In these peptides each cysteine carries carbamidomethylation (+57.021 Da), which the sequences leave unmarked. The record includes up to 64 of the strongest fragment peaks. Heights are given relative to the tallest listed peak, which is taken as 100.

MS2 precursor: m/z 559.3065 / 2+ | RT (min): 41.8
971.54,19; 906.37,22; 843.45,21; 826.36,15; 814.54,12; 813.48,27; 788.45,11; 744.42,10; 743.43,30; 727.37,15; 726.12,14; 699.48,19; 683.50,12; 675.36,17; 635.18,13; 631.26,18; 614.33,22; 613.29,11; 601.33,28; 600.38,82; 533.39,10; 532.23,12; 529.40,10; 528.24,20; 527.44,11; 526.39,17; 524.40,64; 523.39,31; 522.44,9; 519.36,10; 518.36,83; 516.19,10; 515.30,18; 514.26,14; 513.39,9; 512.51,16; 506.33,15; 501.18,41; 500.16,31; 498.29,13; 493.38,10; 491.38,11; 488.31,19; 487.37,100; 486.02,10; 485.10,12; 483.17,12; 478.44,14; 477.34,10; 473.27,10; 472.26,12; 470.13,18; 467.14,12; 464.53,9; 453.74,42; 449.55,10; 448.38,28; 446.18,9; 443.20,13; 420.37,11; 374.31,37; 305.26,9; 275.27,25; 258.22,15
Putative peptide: SGCNVLLVQK
Estimated confidence: 99%
Elemental formula: C47H84N14O15S
Theoretical neutral mass: 1116.5961 Da
Error: +2.1 ppm
Share of listed intensity explained: 48%
Cleavages seen: 7 of 9
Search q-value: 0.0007
Species: Drosophila melanogaster
Observed mass: 1116.598 Da
Residues the ladder does not order: S1-C3
Interpreted peaks: 275.27 y2 | 305.26 b3 | 374.31 y3 | 487.37 y4 | 488.31 y4+i | 500.16 b5-H2O | 501.18 b5-NH3 | 518.36 b5 | 519.36 b5+i | 600.38 y5 | 601.33 y5+i | 613.29 b6-H2O | 614.33 b6-NH3 | 631.26 b6 | 699.48 y6 | 727.37 b7-NH3 | 813.48 y7 | 814.54 y7+i | 843.45 b8 | 971.54 b9

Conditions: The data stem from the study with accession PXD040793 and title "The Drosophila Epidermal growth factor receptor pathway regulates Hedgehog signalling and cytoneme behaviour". The sample analysed here came from Drosophila melanogaster. The sample: material: whole larvae; genotype: act-Gal4, Gal80ts > UAS-Ihog-RFP; treatment: RFP-Trap pull-down of Ihog-RFP; time: 18 h transgene expression; extract: RFP-Trap immunoprecipitate. Digested with trypsin. MS/MS on LTQ Orbitrap Velos, fragmentation by CID. Fragment tolerance: 0.5 m/z.